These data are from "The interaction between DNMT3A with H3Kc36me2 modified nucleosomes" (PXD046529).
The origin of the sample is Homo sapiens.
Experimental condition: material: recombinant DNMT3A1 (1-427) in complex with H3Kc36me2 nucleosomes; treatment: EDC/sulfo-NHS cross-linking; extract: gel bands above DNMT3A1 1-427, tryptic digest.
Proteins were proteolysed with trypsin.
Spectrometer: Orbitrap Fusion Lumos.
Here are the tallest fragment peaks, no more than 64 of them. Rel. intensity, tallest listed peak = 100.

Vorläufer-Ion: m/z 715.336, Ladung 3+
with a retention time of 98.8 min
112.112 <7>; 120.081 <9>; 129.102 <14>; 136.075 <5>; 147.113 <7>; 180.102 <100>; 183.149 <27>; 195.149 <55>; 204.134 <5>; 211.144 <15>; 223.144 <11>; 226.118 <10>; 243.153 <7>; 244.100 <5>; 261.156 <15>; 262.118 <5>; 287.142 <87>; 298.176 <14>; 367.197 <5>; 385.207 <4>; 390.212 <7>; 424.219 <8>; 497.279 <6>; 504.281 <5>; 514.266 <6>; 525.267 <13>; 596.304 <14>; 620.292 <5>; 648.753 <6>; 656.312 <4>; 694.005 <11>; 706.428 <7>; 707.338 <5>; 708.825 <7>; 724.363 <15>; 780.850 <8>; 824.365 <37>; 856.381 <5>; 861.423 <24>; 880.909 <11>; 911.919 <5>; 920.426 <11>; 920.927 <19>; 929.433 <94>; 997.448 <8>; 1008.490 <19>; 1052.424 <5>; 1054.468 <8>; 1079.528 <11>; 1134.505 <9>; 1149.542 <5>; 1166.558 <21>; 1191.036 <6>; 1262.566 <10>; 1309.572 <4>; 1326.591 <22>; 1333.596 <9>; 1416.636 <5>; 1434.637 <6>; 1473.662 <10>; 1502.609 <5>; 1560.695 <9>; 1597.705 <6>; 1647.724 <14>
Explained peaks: 147.11 -> y1+; 261.16 -> y2+; 424.22 -> y3+; 525.27 -> y4+; 596.30 -> y5+; 724.36 -> y6+; 861.42 -> y7+; 1008.49 -> y8+; 1079.53 -> y9+; 1166.56 -> y10+; 1326.59 -> y11+; 1473.66 -> y12+; 1560.70 -> y13+; 780.85 -> y13++; 1647.72 -> y14+; 824.37 -> y14++; 880.91 -> y15++; 929.43 -> y16++; 287.14 -> b2+; 497.28 -> b4+; 129.10 -> y1-H2O+; 707.34 -> y6-NH3+; 1149.54 -> y10-NH3+; 1309.57 -> y11-NH3+; 920.43 -> y16-H2O++; 920.93 -> y16-NH3++; 223.14 -> b2-CH4SO+; 112.11 -> a1+; 694.01 -> parent-CH4SO+++; 183.15 -> int PL-CO; 211.14 -> int PL; 298.18 -> int PLS; 385.21 -> int PLSS; 120.08 -> immonium F; 136.08 -> immonium Y
Matches:
1. (+26)-LM(ox)PLSSFC(cam)SAFHQATYNK, very likely
Modifications: an acetaldehyde adduct on the N-terminus, oxidation on M2 and carbamidomethylation on C8 | Backbone bonds with an ion: 16 of 17 | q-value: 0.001 | Organism: Homo sapiens